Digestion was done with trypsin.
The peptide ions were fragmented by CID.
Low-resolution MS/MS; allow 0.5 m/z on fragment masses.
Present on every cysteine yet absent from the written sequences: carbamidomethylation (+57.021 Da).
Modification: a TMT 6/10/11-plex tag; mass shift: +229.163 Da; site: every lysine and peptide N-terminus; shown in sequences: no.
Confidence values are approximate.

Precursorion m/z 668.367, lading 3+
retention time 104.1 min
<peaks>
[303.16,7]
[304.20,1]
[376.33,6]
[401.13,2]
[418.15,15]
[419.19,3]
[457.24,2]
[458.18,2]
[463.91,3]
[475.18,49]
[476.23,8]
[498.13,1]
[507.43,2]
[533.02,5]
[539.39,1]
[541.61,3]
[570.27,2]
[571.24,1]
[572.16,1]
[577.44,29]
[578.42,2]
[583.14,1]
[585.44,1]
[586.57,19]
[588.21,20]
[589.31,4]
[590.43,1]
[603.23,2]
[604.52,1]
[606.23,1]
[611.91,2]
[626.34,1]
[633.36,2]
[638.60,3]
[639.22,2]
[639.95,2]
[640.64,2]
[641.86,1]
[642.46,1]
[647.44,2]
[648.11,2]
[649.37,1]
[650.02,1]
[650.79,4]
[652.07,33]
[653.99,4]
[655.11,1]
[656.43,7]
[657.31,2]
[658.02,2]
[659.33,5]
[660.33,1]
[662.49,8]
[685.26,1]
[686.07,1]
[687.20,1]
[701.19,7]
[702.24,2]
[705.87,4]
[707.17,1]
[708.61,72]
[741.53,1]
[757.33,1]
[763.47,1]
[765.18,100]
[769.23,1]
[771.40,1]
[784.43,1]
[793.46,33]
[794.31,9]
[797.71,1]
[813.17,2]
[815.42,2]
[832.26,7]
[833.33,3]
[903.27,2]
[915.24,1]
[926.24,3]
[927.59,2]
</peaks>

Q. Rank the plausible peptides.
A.
1. MELPIISSAMLIGDQR - almost certain

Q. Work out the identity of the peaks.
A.
303.16: y2
418.15: y3
419.19: y3 isotope
475.18: y4
476.23: y4 isotope
577.44: b9-H2O^2
586.57: b9^2
588.21: y5
589.31: y5 isotope
603.23: b3
652.07: b10^2 or y12^2
708.61: b11^2
765.18: b12^2
793.46: b13^2

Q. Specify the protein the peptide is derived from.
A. Long-chain-fatty-acid--CoA ligase ACSBG1 (Acsbg1, Q99PU5), residues 586 to 601.

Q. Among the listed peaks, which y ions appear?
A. y2, y3, y4 and y5.

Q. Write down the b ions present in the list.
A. b3, b9, b11, b12 and b13.